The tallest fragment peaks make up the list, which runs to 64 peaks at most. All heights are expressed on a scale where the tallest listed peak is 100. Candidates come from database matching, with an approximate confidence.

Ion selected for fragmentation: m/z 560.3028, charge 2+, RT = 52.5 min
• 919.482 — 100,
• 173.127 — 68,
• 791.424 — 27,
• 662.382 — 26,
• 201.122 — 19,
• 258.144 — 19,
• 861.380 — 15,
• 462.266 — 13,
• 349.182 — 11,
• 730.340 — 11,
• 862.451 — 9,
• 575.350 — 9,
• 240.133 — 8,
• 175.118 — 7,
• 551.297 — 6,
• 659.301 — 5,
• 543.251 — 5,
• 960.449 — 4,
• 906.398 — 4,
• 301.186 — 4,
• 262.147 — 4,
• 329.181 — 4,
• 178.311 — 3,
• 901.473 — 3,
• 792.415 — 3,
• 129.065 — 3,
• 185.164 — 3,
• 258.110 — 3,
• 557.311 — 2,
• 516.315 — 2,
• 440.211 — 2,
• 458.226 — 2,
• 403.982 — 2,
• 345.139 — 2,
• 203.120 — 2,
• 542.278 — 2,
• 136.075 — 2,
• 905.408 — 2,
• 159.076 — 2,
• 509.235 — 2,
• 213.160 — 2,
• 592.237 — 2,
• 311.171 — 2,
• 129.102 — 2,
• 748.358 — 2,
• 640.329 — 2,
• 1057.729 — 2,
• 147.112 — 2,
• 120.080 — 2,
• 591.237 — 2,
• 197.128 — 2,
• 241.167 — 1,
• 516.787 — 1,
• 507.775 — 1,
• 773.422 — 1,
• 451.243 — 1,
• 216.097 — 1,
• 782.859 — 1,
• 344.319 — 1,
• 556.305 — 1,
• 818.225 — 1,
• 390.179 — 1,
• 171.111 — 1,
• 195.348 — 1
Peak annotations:
y1 +R	175.118
y3 +SS	349.182
y4 +L	462.266
y5 +L	575.350
y6 +S	662.382
y7 +Q[+0.9840]	791.424
y9 +GA	919.482
y10^2 +L	516.787
b2 +SL	201.122
b3 +G	258.144
b4 +A	329.181
b5 +Q[+0.9840]	458.226
y9-18	901.473
y9-18^2	451.243
b3-18	240.133
b4-18	311.171
b5-18	440.211
b7-18	640.329
a2	173.127
a4	301.186
p-18^2	551.297
internal GA	129.065
internal LG	171.111
internal GAQ[+0.9840]	258.110
internal GAQ[+0.9840]S	345.139
Peptide call: SLGAQ[+0.9840]SLLSSR [high]
Modified residues: deamidation on Q5 | Molecular formula: C46H82N14O18 | Share of listed intensity explained: 75%

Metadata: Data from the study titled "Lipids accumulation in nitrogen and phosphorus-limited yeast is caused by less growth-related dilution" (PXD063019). The study covers Yarrowia lipolytica and Rhodotorula toruloides. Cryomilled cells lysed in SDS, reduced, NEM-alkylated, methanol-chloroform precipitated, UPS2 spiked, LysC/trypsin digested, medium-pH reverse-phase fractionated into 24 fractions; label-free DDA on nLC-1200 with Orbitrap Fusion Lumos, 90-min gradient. Conditions of this sample: strain: IFO0880; material: cells; method: label-free data-dependent acquisition, Orbitrap Fusion Lumos. The proteins had been digested by trypsin. The fragments were produced by HCD.